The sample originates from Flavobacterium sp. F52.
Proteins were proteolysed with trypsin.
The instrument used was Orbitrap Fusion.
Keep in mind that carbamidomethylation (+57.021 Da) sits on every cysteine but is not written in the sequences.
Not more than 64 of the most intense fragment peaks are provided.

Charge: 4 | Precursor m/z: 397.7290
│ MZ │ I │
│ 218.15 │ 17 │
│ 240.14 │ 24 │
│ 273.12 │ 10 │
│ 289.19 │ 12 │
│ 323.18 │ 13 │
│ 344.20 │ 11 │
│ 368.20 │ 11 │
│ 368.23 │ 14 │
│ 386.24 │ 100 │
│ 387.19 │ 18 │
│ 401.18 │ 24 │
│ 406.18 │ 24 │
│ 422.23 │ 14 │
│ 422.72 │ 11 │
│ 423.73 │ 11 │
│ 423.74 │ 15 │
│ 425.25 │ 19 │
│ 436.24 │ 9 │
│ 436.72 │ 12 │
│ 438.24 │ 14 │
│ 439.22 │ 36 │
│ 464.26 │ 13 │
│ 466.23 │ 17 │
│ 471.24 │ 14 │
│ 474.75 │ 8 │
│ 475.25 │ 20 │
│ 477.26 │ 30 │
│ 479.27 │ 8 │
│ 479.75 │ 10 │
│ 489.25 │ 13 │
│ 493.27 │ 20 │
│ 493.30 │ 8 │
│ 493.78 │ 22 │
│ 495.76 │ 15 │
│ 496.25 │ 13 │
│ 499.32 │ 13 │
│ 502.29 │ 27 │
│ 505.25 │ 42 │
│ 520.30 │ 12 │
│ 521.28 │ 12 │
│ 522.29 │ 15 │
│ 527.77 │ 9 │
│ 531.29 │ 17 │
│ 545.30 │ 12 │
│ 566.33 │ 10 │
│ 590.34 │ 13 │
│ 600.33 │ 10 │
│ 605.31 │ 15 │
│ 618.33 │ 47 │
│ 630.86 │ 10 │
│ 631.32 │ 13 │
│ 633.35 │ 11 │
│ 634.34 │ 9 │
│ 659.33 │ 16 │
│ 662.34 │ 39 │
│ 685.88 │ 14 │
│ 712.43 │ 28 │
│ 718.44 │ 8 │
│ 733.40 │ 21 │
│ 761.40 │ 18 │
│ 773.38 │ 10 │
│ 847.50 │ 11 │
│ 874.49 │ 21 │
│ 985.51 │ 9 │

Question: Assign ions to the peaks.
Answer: 218.15 [y2] | 289.19 [y3] | 386.24 [y4] | 499.32 [y5] | 712.43 [y8] | 425.25 [y9(2+)] | 502.29 [y11(2+)] | 566.33 [y12(2+)] | 495.76 [b11(2+)] | 545.30 [b12(2+)] | 685.88 [b15(2+)] | 368.23 [y4-H2O] | 493.78 [y11-NH3(2+)] | 368.20 [b4-H2O] | 240.14 [int. PAA] | 406.18 [int. PGHGG] | 505.25 [int. PGHGGV]

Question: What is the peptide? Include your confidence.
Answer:
* LSQGAKPGHGGVLPAAK | very high, 99%

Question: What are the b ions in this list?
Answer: b11, b12 and b15.